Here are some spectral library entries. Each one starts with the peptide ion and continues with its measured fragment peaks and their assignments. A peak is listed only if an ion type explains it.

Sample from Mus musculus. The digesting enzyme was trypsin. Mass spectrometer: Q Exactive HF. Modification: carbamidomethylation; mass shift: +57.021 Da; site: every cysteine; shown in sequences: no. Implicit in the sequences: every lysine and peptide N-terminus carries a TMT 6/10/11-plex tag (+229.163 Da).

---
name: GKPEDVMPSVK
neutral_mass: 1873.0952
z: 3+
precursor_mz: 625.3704
msms:
  230.170: 100  # whole tag
  376.275: 48  # y1
  475.344: 8  # y2
  493.289: 75  # b5^2
  542.823: 11  # b6^2
  562.376: 11  # y3
  608.343: 6  # b7^2
  644.448: 5  # b2
  659.429: 33  # y4
  985.571: 14  # b5
Estimated probability: 0.99

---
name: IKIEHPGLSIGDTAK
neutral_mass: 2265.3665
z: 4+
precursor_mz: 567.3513
msms:
  155.082: 22  # internal PG
  230.170: 100  # whole tag
  268.166: 6  # internal PGL
  350.760: 9  # b2^2
  360.571: 11  # b5^3
  376.276: 49  # y1
  407.301: 8  # b3^2
  411.929: 14  # b7^3
  447.313: 27  # y2
  471.823: 70  # b4^2
  540.353: 97  # b5^2
  548.361: 23  # y3
  617.390: 8  # b7^2
  617.892: 8  # b7^2 13C
  663.388: 10  # y4
  720.409: 27  # y5
  942.639: 11  # b4
Estimated probability: 0.99